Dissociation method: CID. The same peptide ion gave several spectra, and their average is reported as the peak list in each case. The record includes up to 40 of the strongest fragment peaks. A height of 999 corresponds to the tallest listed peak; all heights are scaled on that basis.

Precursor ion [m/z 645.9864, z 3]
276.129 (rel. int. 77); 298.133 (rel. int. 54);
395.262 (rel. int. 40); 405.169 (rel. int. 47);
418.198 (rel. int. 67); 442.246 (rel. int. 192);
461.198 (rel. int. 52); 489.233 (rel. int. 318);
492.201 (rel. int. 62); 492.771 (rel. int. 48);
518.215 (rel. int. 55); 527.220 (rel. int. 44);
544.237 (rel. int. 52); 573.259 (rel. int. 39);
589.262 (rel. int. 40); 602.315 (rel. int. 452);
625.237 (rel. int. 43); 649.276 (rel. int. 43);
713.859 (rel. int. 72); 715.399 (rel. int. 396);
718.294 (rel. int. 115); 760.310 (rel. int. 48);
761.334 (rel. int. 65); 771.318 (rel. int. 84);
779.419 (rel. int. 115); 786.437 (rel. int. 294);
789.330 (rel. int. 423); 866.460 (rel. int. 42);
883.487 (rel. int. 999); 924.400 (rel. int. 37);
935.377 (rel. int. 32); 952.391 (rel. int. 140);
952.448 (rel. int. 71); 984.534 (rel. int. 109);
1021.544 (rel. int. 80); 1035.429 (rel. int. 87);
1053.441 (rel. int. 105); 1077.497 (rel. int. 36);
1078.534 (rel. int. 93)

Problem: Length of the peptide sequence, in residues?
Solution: Length: 17 residues.

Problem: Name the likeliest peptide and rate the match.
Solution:
- FQESPEAYTPAIIAQDR [99%]

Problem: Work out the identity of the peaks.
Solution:
  883.487 y8
  602.315 y5
  789.330 b7
  715.399 y6
  489.233 y4
  786.437 y7
  442.246 y8(2+)
  952.391 b8
  718.294 b6
  984.534 y9
  1053.441 b9
  1035.429 b9-H2O
  771.318 b7-H2O
  276.129 b2
  713.859 y13-H2O(2+)
  418.198 y3
  761.334 a7
  492.201 b4
  298.133 internal PEA
  461.198 internal PEAY
  492.771 y9(2+)
  405.169 b3
  866.460 y8-NH3
  395.262 internal PAII
  924.400 a8

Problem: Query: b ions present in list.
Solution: b2, b3, b4, b6, b7, b8 and b9.

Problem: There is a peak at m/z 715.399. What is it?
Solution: Assignment for m/z 715.399: y6, i.e. the last 6 residues (IIAQDR), charge 1+.

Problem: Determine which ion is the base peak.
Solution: The m/z 883.487 peak is y8, meaning the last 8 residues (PAIIAQDR), charge 1+.

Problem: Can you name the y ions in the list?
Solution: y3, y4, y5, y6, y7, y8 and y9.